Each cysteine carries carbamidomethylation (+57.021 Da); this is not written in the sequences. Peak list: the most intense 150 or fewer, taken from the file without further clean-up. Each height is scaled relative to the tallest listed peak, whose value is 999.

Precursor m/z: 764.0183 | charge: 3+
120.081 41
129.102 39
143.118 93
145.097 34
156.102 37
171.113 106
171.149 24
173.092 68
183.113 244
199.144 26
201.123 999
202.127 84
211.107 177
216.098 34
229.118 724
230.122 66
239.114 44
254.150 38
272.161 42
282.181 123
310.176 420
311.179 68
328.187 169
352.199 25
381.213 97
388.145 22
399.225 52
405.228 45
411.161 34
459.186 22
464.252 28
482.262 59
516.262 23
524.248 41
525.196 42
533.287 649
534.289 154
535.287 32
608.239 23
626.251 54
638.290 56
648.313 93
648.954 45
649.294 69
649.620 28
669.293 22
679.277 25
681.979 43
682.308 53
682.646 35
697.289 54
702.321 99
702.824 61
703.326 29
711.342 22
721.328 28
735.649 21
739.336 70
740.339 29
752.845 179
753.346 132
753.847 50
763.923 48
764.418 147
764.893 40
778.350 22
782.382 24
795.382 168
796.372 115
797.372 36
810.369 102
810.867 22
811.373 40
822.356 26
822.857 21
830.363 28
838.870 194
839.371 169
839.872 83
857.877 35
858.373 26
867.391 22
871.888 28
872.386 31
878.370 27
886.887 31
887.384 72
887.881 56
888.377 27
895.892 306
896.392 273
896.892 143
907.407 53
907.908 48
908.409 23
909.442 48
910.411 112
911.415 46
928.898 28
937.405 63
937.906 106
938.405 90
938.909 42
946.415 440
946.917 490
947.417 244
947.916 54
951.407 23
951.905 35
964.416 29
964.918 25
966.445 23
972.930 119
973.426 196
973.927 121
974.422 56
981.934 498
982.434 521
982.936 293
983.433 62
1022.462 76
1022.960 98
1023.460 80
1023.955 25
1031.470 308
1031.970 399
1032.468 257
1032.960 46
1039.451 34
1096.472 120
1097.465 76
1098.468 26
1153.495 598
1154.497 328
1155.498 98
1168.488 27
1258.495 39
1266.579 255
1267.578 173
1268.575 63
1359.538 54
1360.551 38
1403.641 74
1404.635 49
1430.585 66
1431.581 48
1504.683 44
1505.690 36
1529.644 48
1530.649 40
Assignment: EVVATNGDTHLGGEDFDQRVM, firm, 99%
PTMs: none; Elemental formula: C95H148N28O36S; Precursor mass error: -0.0 ppm; Termini: one end was not made by the enzyme; Order not shown by the fragments: E1-V2, G7-D8, R19-M21
Ions assigned: 201.123 is a2+; 229.118 is b2+; 533.287 is y4+; 1153.495 is y10+; 982.434 is y18++ M+1; 981.934 is y18++; 946.917 is y17++ M+1; 946.415 is y17++; 310.176 is b3-H2O+; 1031.970 is y19++ M+1; 1154.497 is y10+ M+1; 1031.470 is y19++; 895.892 is y16++; 982.936 is y18++ M+2; 896.392 is y16++ M+1; 1032.468 is y19++ M+2; 1266.579 is y11+; 947.417 is y17++ M+2; 973.426 is y18-NH3++; 838.870 is y15++; 752.845 is y13++; 211.107 is b2-H2O+; 1267.578 is y11+ M+1; 328.187 is b3+; 839.371 is y15++ M+1; 795.382 is y6+; 534.289 is y4+ M+1; 896.892 is y16++ M+2; 753.346 is y13++ M+1; 973.927 is y18-NH3++ M+1; 1096.472 is y9+; 972.930 is y18-H2O++; 910.411 is y7+; 937.906 is y17-NH3++; 171.113 is internal VA; 702.321 is y12++; 1022.960 is y19-H2O++ M+1; 1155.498 is y10+ M+2; 381.213 is b4-H2O+; 648.313 is y5+; 143.118 is internal VA-CO; 938.405 is y17-NH3++ M+1; 202.127 is a2+ M+1; 839.872 is y15++ M+2; 1023.460 is y19-H2O++ M+2; 1022.462 is y19-H2O++; 1403.641 is y12+; 887.384 is y16-NH3++; 739.336 is b15-H2O++; 311.179 is b3-H2O+ M+1; 173.092 is internal AT; 230.122 is b2+ M+1; 937.405 is y17-H2O++; 1268.575 is y11+ M+2; 983.433 is y18++ M+3; 702.824 is y12++ M+1; 482.262 is b5-H2O+; 887.881 is y16-NH3++ M+1; 974.422 is y18-NH3++ M+2; 947.916 is y17++ M+3; 399.225 is b4+; 753.847 is y13++ M+2; 1404.635 is y12+ M+1; 911.415 is y7+ M+1; 405.228 is y3+; 239.114 is internal TH; 1504.683 is y13+; 938.909 is y17-NH3++ M+2; 272.161 is internal VAT; 120.081 is imm(F); 254.150 is internal VAT-H2O; 1505.690 is y13+ M+1; 1039.451 is y8+; 145.097 is internal AT-CO; 216.098 is internal TN; 411.161 is internal GDTH; 886.887 is y16-H2O++; 703.326 is y12++ M+2; 830.363 is y15-NH3++; 888.377 is y16-NH3++ M+2; 199.144 is internal VV; 1023.955 is y19-H2O++ M+3; 352.199 is internal THL; 171.149 is internal VV-CO; 516.262 is y4-NH3+; 388.145 is internal TNGD; 778.350 is y6-NH3+

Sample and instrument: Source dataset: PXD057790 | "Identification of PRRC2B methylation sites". Organism of origin: Homo sapiens. The study asks whether arginines in the RG-rich regions of the human RNA-binding protein PRRC2B are methylated. HA-tagged PRRC2B was immunoprecipitated from transfected HEK 293T cells, digested with chymotrypsin and analysed by LC-MS/MS to map methylated arginines. Sample details: strain: HEK 293T; extract: chymotrypsin digest. Digest: chymotrypsin. Instrument: Q Exactive; fragmentation: HCD.